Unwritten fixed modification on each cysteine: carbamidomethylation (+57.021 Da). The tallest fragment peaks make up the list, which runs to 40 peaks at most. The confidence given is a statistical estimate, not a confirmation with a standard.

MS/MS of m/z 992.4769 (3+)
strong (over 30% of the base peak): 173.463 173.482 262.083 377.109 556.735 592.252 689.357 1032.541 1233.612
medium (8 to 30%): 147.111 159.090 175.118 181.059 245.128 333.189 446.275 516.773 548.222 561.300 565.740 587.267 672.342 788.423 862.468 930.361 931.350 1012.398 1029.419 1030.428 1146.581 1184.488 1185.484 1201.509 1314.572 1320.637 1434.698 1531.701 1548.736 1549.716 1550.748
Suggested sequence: NM[+15.9949]DPLNDNVTALLNNSSNPFVQDLWK, secure
PTMs: oxidation on M2
Chemical formula: C129H199N35O44S
Calculated monoisotopic mass: 2974.4131 Da
Precursor error: -1.4 ppm
Explained intensity: 63%
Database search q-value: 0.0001
Protein match: Myosin-11-like isoform X1 (ROHU_015601, A0A498NNZ3)
Location: 535-560
Identified fragments:
147.111 y1
159.090 imm. W
245.128 int(PF)
262.083 b2
333.189 y2
377.109 b3
446.275 y3
516.773 y8 2+
561.300 y4
689.357 y5
788.423 y6
930.361 b8
1012.398 b9-NH3
1029.419 b9
1030.428 b9 iso1
1032.541 y8
1146.581 y9
1184.488 b11-NH3
1185.484 b11-NH3 iso1
1201.509 b11
1233.612 y10
1314.572 b12
1320.637 y11
1434.698 y12
1531.701 y13-NH3
1548.736 y13

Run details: Sample species: Labeo rohita. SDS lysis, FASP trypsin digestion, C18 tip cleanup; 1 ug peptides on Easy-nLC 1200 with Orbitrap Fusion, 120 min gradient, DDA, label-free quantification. Sample details: material: intestine tissue; treatment: vehicle (PBS injection); time: 48 hours post infection. Digestion was done with trypsin. Recorded with HCD fragmentation (instrument: Orbitrap Fusion).